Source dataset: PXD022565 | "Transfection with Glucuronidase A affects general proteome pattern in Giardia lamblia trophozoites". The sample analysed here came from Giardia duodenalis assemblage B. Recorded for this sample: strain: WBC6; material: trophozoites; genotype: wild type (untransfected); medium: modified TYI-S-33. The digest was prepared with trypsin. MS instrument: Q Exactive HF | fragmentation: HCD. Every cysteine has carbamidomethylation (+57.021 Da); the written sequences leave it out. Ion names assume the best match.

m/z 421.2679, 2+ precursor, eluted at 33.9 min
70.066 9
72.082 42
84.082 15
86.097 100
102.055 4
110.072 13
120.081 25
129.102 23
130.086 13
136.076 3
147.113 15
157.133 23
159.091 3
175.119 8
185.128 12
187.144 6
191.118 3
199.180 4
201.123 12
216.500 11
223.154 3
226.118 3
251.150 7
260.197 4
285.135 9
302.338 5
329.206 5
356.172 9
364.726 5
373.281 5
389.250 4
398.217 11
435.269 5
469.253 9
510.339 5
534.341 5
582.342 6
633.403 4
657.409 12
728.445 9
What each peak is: 147.113 y1 | 260.197 y2 | 373.281 y3 | 510.339 y4 | 657.409 y5 | 329.206 y5²⁺ | 728.445 y6 | 364.726 y6²⁺ | 185.128 b2 | 469.253 b4 | 582.342 b5 | 129.102 y1-H2O | 130.086 y1-NH3 | 157.133 a2 | 223.154 internal HL-CO | 251.150 internal HL | 285.135 internal FH | 356.172 internal AFH | 398.217 internal FHL | 84.082 immonium K-NH3 | 86.097 immonium L/I | 110.072 immonium H | 120.081 immonium F
Possible identities:
1. LAFHLLK	0.99
Cleavages seen: 6 of 6; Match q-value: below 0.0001; Precursor neutral mass: 840.521 Da